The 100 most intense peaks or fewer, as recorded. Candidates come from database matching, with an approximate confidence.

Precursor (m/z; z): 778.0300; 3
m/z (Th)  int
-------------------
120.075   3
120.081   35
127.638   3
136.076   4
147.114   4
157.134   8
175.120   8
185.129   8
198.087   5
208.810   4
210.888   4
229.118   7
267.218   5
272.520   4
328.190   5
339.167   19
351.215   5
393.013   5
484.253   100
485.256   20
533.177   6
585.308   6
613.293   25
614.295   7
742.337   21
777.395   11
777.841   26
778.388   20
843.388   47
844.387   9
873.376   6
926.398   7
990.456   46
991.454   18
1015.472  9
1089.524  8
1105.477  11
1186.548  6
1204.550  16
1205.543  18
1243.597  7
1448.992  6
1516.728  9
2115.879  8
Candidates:
  ALQSGQC(cam)AGAALDVFTEEPPRD [90%]
Theoretical neutral mass: 2331.0801 Da
Matched intensity: 71%
Bond coverage: 11 of 21
Neutral mass: 2331.068 Da
Order not fixed by the main ion series: A1-L2, Q3-Q6, C7-A8, G9-A11, P19-D22
Matched peaks:
mz,ion
484.253,y4
843.388,y7
990.456,y8
120.081,imm. F
613.293,y5
742.337,y6
485.256,y4 iso1
991.454,y8 iso1
1205.543,y10 iso1
1204.550,y10
1015.472,b11
1516.728,y14
844.387,y7 iso1
157.134,a2
185.129,b2
1089.524,y9
229.118,internal LD
614.295,y5 iso1
585.308,b6
1186.548,y10-H2O
351.215,internal PPR
328.190,internal LDV

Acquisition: Sample from Homo sapiens. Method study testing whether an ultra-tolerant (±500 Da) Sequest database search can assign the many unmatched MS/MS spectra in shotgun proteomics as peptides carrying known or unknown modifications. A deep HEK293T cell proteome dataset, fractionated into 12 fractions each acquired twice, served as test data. The sample: strain: HEK293T; material: cells; method: Q Exactive, data-dependent MS/MS. The spectra were recorded with HCD fragmentation.